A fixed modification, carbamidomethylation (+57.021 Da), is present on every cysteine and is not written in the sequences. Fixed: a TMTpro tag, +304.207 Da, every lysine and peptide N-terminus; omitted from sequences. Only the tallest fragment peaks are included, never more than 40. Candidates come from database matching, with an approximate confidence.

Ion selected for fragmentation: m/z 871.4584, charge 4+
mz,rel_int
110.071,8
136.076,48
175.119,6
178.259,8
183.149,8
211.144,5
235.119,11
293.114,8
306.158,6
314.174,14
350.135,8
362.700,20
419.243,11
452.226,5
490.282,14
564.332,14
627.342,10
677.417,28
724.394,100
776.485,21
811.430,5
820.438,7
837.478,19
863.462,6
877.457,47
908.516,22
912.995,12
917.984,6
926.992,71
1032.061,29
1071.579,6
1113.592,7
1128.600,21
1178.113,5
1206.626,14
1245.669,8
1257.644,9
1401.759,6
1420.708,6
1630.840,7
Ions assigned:
110.07	imm. H
136.08	imm. Y
175.12	y1
183.15	PI-CO internal
211.14	PI internal
235.12	PH internal
293.11	YE internal
306.16	y2
314.17	y5++
350.14	YEG internal
362.70	y6++
419.24	y3
452.23	VTHN internal
490.28	y4
564.33	b3
627.34	y5
677.42	b4
724.39	y6
776.49	b5
811.43	b14-H2O++
820.44	b14++
837.48	y7
877.46	b15++
908.52	y8
917.98	b16-H2O++
926.99	b16++
1032.06	b18++
1071.58	y9
1113.59	b19++
1128.60	y10
1178.11	b20++
1206.63	b21++
1245.67	b10
1257.64	y11
1401.76	b12
1420.71	y12
1630.84	y14
Hits: {"TTGIVLD(-18.01)SGDGVTHNVPIYEGYALPHAIMR": "speculative", "TTGIVLDSGD(-18.01)GVTHNVPIYEGYALPHAIMR": "speculative", "TTGIVLDS(-18.01)GDGVTHNVPIYEGYALPHAIMR": "speculative"}
The peaks do not settle the modification site.
Measured neutral mass: 3481.804 Da

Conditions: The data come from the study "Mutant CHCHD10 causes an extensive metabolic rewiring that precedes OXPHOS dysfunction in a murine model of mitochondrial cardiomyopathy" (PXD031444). Biological source: Mus musculus. Sample details: material: heart. Proteins were cut into peptides with trypsin. Measured on Orbitrap Fusion Lumos (HCD).